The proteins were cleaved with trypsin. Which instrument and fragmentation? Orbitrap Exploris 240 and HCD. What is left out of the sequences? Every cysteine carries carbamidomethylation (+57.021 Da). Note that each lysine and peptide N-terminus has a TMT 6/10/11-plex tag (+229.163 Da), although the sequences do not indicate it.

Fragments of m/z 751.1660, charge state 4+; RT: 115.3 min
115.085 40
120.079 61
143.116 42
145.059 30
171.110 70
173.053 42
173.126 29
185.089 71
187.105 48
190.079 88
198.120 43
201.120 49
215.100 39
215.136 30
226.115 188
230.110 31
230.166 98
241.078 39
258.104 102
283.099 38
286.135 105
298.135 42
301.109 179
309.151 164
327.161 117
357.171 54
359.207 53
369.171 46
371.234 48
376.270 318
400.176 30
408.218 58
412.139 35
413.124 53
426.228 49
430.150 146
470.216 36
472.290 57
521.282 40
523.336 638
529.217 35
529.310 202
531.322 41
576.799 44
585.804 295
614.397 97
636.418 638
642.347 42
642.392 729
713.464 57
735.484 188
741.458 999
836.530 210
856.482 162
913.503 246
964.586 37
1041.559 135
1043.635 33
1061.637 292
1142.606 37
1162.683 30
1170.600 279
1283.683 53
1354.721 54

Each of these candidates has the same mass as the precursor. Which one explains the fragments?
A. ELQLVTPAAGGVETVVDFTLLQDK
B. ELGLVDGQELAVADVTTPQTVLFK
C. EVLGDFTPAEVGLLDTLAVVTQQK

B, ELGLVDGQELAVADVTTPQTVLFK.

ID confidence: confident
Fragment matches:
741.46 → b5
642.39 → b4
523.34 → y2
636.42 → y3
376.27 → y1
1061.64 → y7
1170.60 → b9
913.50 → b7
836.53 → y5
529.31 → b3
226.12 → PQ internal
735.48 → y4
301.11 → DGQ internal
309.15 → TPQ-H2O internal
856.48 → b6
430.15 → DGQE internal
1041.56 → b8
327.16 → TPQ internal
286.14 → VAD internal
258.10 → QE internal
230.17 → cleaved tag
614.40 → a4
171.11 → LG internal
120.08 → immonium F
472.29 → b2
713.46 → a5
1354.72 → b11
357.17 → AVAD internal
1283.68 → b10
359.21 → b1
426.23 → PQTV internal
201.12 → VT internal
187.11 → VD-CO internal
198.12 → PQ-CO internal
143.12 → LG-CO internal
173.05 → DG internal
531.32 → y7 2+
215.10 → VD internal
964.59 → y6
1142.61 → a9
1043.64 → y7-H2O
230.11 → QT internal
400.18 → VDGQ internal
145.06 → DG-CO internal
1162.68 → y8
173.13 → VT-CO internal